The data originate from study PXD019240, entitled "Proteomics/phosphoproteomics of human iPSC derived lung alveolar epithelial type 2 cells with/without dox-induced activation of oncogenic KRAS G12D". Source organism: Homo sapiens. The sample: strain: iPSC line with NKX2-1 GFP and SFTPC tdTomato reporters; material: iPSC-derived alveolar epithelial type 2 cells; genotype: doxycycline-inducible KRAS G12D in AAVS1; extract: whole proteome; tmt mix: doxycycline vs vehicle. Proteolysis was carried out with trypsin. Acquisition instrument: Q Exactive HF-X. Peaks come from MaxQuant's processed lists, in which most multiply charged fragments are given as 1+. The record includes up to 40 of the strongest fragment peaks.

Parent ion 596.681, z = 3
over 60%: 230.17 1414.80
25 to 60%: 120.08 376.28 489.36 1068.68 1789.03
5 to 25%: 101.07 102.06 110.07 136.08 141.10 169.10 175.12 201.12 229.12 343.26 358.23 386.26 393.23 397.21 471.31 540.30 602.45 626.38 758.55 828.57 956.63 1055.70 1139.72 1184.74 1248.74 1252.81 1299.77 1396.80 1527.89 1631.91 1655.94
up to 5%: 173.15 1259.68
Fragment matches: y1 at 175.12, y4 at 758.55, y8 at 1248.74, b1 at 393.23, b2 at 540.30, immonium F at 120.08, immonium Y at 136.08, cleaved tag at 230.17
Rank 1: [TMT6plex]-YFPFMDLK[TMT6plex]LR - fairly high, 90%
PTMs: a TMT 6/10/11-plex tag on the N-terminus and a TMT 6/10/11-plex tag on K8 | Elemental formula: C81[13C]8H136N16[15N]2O18S | Calculated mass: 1787.0210 Da | Cleavages seen: 4 of 9 | Order taken from the database: P3-D6, L7-L9